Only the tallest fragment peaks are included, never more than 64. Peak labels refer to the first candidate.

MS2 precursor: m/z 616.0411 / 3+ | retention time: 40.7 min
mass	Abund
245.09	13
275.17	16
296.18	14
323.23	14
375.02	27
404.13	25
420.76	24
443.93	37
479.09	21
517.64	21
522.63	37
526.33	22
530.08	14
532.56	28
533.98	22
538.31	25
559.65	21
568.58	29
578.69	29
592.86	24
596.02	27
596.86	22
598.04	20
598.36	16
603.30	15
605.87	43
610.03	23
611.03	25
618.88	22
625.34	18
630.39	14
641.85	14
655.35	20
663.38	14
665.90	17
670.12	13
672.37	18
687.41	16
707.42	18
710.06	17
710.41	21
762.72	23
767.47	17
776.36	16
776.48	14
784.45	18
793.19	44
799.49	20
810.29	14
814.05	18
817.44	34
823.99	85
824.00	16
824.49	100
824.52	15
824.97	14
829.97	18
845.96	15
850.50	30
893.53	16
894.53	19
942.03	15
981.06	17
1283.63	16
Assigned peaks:
275.17,y(2)
296.18,b(3)-H2O
596.86,y(9)(2+)
610.03,parent-H2O(3+)
663.38,y(5)
665.90,b(11)(2+)
710.41,y(11)(2+)
776.48,y(6)
823.99,y(13)(2+)
824.49,y(13)(2+) M+1
850.50,b(14)(2+)
Leading candidate: AKNINLRLFLFQIQK
P(correct): 99%
Close rivals: none in contention
Chemical formula: C87H144N24O20 | Theoretical neutral mass: 1845.0989 Da | Explained intensity: 24% | Cleavages seen: 8 of 14 | Measured neutral mass: 1845.101 Da | Order taken from the database: A1-K2, N3-I4, N5-L6, R7-F9, Q12-I13

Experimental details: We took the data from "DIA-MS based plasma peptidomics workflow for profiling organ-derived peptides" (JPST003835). The origin of the sample is Mus musculus. The sample: material: liver; extract: endogenous peptide extract. Protease: none. Run on timsTOF HT.